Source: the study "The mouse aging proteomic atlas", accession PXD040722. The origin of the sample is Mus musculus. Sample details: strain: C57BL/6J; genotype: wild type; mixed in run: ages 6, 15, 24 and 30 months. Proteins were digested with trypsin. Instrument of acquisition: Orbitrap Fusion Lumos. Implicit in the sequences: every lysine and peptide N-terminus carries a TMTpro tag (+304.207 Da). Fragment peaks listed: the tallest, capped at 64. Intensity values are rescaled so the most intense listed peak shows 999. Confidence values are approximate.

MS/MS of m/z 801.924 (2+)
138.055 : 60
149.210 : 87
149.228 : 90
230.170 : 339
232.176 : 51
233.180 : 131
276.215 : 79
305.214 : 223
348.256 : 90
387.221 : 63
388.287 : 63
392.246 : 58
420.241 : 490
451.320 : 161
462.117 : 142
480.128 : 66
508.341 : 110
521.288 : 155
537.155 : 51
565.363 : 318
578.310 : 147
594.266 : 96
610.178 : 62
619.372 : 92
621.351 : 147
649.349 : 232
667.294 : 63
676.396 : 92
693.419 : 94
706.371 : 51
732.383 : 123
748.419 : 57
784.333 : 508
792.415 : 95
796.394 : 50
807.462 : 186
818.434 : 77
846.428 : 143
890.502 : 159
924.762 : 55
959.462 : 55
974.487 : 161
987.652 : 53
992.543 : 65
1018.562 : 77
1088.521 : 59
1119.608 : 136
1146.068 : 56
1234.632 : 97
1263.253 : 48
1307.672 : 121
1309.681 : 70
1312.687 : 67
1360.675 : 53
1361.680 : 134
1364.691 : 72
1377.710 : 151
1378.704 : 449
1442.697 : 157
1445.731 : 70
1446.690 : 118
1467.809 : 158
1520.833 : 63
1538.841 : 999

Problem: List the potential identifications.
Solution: DTGAM(+15.99)NQGGK, probability 0.99

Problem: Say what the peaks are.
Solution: 305.214 (intact tag); 392.246 (a1); 420.241 (b1); 451.320 (y1); 508.341 (y2); 521.288 (b2); 565.363 (y3); 578.310 (b3); 621.351 (a4); 649.349 (b4); 676.396 (y4-17); 693.419 (y4); 732.383 (b5-64); 807.462 (y5); 846.428 (b6-64); 890.502 (y6-64); 974.487 (b7-64); 1018.562 (y8-64); 1088.521 (b9-64); 1119.608 (y9-64)

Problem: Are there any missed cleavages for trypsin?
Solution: No.

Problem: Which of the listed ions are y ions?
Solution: y1, y2, y3, y4 and y5.